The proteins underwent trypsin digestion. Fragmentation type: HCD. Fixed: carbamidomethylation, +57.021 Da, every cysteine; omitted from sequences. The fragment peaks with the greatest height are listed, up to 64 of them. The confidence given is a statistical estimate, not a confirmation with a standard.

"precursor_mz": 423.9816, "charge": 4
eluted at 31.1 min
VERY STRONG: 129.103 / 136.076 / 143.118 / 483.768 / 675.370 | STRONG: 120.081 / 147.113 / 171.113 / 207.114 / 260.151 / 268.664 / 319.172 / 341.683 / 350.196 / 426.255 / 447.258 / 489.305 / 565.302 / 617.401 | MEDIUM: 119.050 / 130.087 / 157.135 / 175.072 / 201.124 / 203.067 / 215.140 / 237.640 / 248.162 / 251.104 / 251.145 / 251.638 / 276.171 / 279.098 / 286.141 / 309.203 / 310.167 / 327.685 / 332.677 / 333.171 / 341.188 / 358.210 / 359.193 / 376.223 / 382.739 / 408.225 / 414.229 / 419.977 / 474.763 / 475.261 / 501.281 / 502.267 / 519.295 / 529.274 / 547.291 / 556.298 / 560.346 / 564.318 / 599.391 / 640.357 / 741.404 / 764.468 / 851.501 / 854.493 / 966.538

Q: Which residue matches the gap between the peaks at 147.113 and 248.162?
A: Observed 101.049, residue mass 101.048, matched to threonine (T).

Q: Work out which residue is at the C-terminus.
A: K, lysine.

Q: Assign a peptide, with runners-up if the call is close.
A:
1. KKGSYYDSFKLQTK | 0.99

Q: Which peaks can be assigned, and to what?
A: {"120.081": "immonium F", "129.103": "b2 2+", "130.087": "y1-NH3", "136.076": "immonium Y", "147.113": "y1", "175.072": "internal DS-CO", "203.067": "internal DS", "248.162": "y2", "251.104": "internal SY", "276.171": "internal FK", "279.098": "internal YD", "309.203": "y5 2+", "358.210": "y3-H2O", "359.193": "y3-NH3", "376.223": "y3", "382.739": "y6 2+", "426.255": "y7 2+", "474.763": "y8-H2O 2+", "475.261": "y8-H2O 2+ M+1", "483.768": "y8 2+", "489.305": "y4", "547.291": "b5-NH3", "556.298": "y9-H2O 2+", "564.318": "b5", "565.302": "y9 2+", "599.391": "y5-H2O", "617.401": "y5", "764.468": "y6", "851.501": "y7", "966.538": "y8"}

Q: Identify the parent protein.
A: Beta-galactoside alpha-2,6-sialyltransferase 1 (ST6GAL1, P15907), residues 30 to 43.

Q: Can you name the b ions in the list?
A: b2 and b5.